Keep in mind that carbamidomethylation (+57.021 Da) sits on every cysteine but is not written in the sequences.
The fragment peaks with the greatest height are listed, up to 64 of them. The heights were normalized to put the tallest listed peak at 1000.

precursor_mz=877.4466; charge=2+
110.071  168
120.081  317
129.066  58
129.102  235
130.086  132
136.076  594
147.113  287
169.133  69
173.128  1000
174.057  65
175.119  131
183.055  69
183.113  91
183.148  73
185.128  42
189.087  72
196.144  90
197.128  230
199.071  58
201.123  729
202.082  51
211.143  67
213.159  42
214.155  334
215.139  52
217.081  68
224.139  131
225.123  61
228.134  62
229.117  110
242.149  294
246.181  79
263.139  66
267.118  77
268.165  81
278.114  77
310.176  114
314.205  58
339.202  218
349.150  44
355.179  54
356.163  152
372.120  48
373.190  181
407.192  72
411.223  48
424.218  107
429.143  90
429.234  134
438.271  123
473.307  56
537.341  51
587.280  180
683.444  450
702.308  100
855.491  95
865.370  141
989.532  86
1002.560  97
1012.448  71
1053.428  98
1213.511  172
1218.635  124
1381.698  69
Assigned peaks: 147.113 = y1+, 246.181 = y2+, 473.307 = y4+, 683.444 = y6+, 855.491 = y8+, 1002.560 = y9+, 1218.635 = y11+, 1381.698 = y12+, 242.149 = b2+, 373.190 = b3+, 129.102 = y1-H2O+, 130.086 = y1-NH3+, 224.139 = b2-H2O+, 225.123 = b2-NH3+, 355.179 = b3-H2O+, 356.163 = b3-NH3+, 1053.428 = b9-H2O+, 214.155 = a2+, 339.202 = int(PLQ), 438.271 = int(PLQV), 537.341 = int(PLQVV), 120.081 = imm. F, 136.076 = imm. Y
Proposed sequence: QLMYSEFGDPLQVVK (confident, 99%)
Modifications: none
Backbone bonds with an ion: 9 of 14
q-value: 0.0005
Precursor neutral mass: 1752.879 Da

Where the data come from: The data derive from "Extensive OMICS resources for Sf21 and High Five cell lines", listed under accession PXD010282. Organisms in this study: Spodoptera frugiperda and Trichoplusia ni. Experimental condition: strain: Sf21; material: cells; extract: tryptic peptides, high pH reversed-phase prefractionated; method: MaxQuant Andromeda peak list, HCD FTMS. The digesting enzyme was trypsin. Fragments with a clear isotope pattern were recalculated as singly charged ions.